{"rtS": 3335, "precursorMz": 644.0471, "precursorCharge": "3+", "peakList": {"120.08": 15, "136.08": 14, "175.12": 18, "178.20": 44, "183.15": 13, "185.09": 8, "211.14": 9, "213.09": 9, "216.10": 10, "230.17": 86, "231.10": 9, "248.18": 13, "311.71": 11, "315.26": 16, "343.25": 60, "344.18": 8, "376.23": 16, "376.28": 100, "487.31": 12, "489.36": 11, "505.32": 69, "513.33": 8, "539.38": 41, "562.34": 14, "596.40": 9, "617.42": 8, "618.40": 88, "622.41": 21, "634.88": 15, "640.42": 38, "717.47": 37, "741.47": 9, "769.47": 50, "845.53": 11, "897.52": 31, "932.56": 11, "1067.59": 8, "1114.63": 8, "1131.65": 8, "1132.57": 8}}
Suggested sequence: [TMT6plex]-IPVTEQTSQVIEK[TMT6plex] - 99%
Explained intensity: 74% | Bond coverage: 11 of 12 | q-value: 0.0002 | Protein: Endoplasmic reticulum junction formation protein lunapark (Lnpk, Q7TQ95) | Residues: 366-378
Peak assignments:
* 376.28 = y_1
* 505.32 = y_2
* 618.40 = y_3
* 717.47 = y_4
* 845.53 = y_5
* 932.56 = y_6
* 343.25 = b_1
* 539.38 = b_3
* 640.42 = b_4
* 769.47 = b_5
* 897.52 = b_6
* 487.31 = y_2-H2O
* 622.41 = b_4-H2O
* 1067.59 = b_8-H2O
* 315.26 = a_1
* 741.47 = a_5
* 213.09 = internal TE-H2O
* 216.10 = internal SQ
* 231.10 = internal TE
* 230.17 = tag ion

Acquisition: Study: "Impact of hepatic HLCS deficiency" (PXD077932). The sample was prepared from Mus musculus. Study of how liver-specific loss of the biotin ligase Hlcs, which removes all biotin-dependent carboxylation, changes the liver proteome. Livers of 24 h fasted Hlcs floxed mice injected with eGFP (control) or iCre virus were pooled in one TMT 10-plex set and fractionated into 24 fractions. The peptides result from digestion with trypsin. For these measurements the instrument was Orbitrap Fusion Lumos and fragmentation was done by HCD.